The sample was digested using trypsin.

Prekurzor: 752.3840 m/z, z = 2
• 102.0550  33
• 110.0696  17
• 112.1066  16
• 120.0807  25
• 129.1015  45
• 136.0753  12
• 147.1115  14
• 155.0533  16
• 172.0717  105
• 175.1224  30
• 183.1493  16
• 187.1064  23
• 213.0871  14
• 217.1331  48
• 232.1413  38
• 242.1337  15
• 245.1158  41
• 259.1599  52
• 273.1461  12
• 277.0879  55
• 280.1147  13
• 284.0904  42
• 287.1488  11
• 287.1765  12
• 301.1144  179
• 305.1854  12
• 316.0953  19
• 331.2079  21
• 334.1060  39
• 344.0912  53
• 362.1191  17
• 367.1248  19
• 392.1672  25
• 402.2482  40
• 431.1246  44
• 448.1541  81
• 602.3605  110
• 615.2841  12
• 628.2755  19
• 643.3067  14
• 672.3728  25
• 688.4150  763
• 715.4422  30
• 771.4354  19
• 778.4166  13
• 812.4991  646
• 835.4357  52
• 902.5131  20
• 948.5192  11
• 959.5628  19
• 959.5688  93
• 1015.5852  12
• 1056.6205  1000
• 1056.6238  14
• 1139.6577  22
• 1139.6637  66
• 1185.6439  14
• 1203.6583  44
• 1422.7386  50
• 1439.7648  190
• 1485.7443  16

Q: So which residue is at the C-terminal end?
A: R, arginine.

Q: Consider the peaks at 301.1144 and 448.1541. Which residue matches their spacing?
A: The peaks are 147.0397 apart, matching methionine (M) with oxidation with residue mass 147.0354.

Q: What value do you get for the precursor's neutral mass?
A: Take the m/z, subtract 1.00728, multiply what remains by 2, and you get 1502.753 Da.

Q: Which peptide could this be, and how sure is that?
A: NGEM(ox)PFPISLAVGR
Estimated probability: 0.99
Other possibilities: none

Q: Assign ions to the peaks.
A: 175.12 y1, 232.14 y2, 331.21 y3, 402.25 y4, 602.36 y6, 715.44 y7, 812.50 y8, 959.57 y9, 1056.62 y10, 1203.66 y11, 172.07 b2, 301.11 b3, 448.15 b4, 1139.66 y11-CH4SO, 1185.64 y11-H2O, 284.09 b3-NH3, 431.12 b4-NH3, 628.28 b6-CH4SO, 277.09 int EM(ox), 316.10 int GEM(ox)-H2O, 334.11 int GEM(ox), 392.17 int M(ox)PF, 102.06 imm E, 120.08 imm F

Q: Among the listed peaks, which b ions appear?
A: b2, b3 and b4.